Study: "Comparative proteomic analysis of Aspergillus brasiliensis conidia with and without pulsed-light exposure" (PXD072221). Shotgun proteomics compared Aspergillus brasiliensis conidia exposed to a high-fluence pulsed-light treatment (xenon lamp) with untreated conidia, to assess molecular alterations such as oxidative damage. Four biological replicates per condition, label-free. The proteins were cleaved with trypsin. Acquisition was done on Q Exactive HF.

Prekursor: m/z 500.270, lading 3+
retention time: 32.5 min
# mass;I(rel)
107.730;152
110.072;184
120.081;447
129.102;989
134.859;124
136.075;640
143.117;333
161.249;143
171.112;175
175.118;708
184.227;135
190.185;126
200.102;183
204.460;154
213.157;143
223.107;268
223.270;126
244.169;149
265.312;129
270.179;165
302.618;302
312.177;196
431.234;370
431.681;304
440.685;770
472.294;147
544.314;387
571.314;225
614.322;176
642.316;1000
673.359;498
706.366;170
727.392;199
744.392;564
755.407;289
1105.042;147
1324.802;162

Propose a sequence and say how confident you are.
{"LRDAGELAELQQR": "near certain"}

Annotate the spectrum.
{"y1": 175.118, "y3": 431.234, "y4": 544.314, "a6": 614.322, "b6": 642.316, "y5": 673.359, "y6": 744.392, "b7": 755.407}

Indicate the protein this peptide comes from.
Phosphoglucomutase (ASPBRDRAFT_54541, A0A1L9UM74), residues 33 to 45.

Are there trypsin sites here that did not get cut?
1 in total, after R2.

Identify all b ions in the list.
b6 and b7.

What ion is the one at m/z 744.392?
The peak at m/z 744.392 is y6: the last 6 residues (AELQQR), charge 1+.